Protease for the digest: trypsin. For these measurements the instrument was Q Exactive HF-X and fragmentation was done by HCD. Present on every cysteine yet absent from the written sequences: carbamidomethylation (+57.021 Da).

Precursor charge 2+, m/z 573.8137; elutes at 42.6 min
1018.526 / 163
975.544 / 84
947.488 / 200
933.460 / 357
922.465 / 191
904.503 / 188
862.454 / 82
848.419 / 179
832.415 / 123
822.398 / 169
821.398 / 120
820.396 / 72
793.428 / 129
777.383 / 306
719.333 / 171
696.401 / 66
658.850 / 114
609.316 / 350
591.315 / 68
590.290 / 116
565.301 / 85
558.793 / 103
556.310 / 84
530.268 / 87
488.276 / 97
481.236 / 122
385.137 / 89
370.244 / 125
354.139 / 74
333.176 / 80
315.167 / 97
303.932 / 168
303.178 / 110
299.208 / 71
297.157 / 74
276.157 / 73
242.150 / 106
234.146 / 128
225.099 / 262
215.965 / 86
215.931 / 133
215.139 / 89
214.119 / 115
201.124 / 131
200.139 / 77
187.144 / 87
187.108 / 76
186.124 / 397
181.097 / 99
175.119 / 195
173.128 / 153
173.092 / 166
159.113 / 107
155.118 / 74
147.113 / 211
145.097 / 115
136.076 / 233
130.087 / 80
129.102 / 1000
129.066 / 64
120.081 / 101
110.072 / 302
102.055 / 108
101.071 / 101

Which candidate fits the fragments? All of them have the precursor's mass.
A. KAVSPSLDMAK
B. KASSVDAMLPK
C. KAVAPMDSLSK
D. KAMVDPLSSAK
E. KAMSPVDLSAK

C fits best. The counts of b and y ions that match are 7 for A, 4 for B, 9 for C, 4 for D and 4 for E.

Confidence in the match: 0.99
Explained peaks: 147.113 (y1), 234.146 (y2), 777.383 (y7), 848.419 (y8), 947.488 (y9), 1018.526 (y10), 200.139 (b2), 299.208 (b3), 370.244 (b4), 129.102 (y1-H2O), 130.087 (y1-NH3), 565.301 (precursor-NH3++)